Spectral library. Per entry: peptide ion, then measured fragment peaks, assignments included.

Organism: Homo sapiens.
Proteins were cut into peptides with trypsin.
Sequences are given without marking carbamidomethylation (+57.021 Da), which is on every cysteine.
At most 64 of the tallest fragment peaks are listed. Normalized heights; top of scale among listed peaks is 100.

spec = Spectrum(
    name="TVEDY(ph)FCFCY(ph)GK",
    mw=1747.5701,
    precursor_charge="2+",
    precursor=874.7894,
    peaks={331.17: 10.6, 447.16: (28.9, "y3"), 489.18: 12.9, 587.18: (9.7, "internal VEDY(ph)"), 589.17: 9.1, 598.51: 9.5, 607.19: (41.8, "y4"), 607.21: 8.7, 617.17: 8.5, 635.29: 11.8, 639.61: 15.0, 653.24: 8.5, 656.14: 12.0, 670.22: (12.4, "b5-H2O"), 689.22: 9.0, 689.23: 12.0, 691.99: 11.3, 702.74: 15.1, 754.26: (9.8, "y5"), 754.27: 13.6, 755.18: 13.9, 765.73: (11.5, "y10-H2O++"), 765.81: 16.4, 767.21: 12.7, 767.23: 14.1, 767.82: 11.8, 773.20: 13.4, 774.73: (22.1, "y10++"), 775.24: 100.0, 775.73: 17.8, 814.80: 14.9, 815.29: 22.8, 815.36: 12.7, 815.84: 9.0, 817.28: (9.6, "b6-H2O"), 818.80: 9.4, 823.26: 12.6, 824.28: 9.1, 824.29: 11.9, 824.73: 11.8, 826.80: 13.1, 828.80: 9.5, 853.33: 8.5, 865.78: (12.7, "prec-H2O++"), 865.80: 14.2, 876.42: 9.1, 898.28: 10.6, 902.19: 11.2, 914.28: 12.9, 914.30: (36.8, "y6"), 916.30: 12.7, 942.27: 12.3, 942.31: 11.3, 977.30: 11.0, 983.30: 9.6, 995.32: (11.8, "b7"), 996.33: (12.3, "b7 iso1"), 1061.36: (31.6, "y7"), 1065.47: 9.3, 1117.42: 8.7, 1144.40: 15.2, 1304.39: (30.7, "y8"), 1420.42: 28.4, 1530.46: (13.8, "y10-H2O")}
)
Certainty: confident, 99%

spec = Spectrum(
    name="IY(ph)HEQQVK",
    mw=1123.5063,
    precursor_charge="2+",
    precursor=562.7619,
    peaks={246.18: (4.1, "y2"), 329.12: (3.7, "a2"), 357.12: (27.0, "b2"), 367.64: (3.7, "b5-NH3++"), 374.24: (4.2, "y3"), 376.14: (7.0, "b5++"), 381.09: (10.2, "internal Y(ph)H"), 384.66: 18.2, 384.70: (18.5, "y6++"), 386.17: (4.3, "internal EQQ"), 395.17: (6.2, "internal HEQ"), 409.09: 16.1, 417.66: 3.7, 423.14: 4.2, 426.17: 5.7, 431.66: (8.5, "b6-NH3++"), 440.17: (4.8, "b6++"), 450.19: 3.9, 467.19: 5.0, 475.71: 11.4, 476.17: (4.3, "b3-H2O"), 485.27: (10.0, "y4-NH3"), 494.18: (24.2, "b3"), 494.20: 3.8, 502.30: (18.3, "y4"), 504.71: 5.4, 506.22: (61.3, "y7++"), 511.70: 4.6, 513.78: (7.6, "prec-H3PO4++"), 522.78: 7.0, 523.22: (6.5, "internal HEQQ"), 538.13: 7.5, 545.24: 12.9, 553.76: (13.7, "prec-H2O++"), 554.25: (16.5, "prec-NH3++"), 595.23: (9.3, "a4"), 613.33: (4.4, "y5-H2O"), 622.30: 12.5, 623.22: (29.6, "b4"), 624.24: 4.4, 631.34: (55.7, "y5"), 638.19: (4.3, "internal Y(ph)HEQ"), 640.25: 8.6, 655.22: 7.9, 723.29: 4.3, 749.23: 5.3, 751.28: (46.7, "b5"), 751.37: (5.4, "y6-NH3"), 766.25: 8.5, 768.32: 14.5, 768.40: (100.0, "y6"), 768.42: 11.0, 794.25: 5.0, 851.34: (4.4, "a6"), 862.32: (5.6, "b6-NH3"), 865.32: 13.7, 879.34: (65.4, "b6"), 880.32: 7.4, 950.42: (7.5, "a7"), 960.39: (4.2, "b7-H2O"), 978.41: (25.7, "b7"), 978.45: 4.1, 1011.43: (22.9, "y7"), 1011.47: 4.6}
)
Certainty: confident, 99%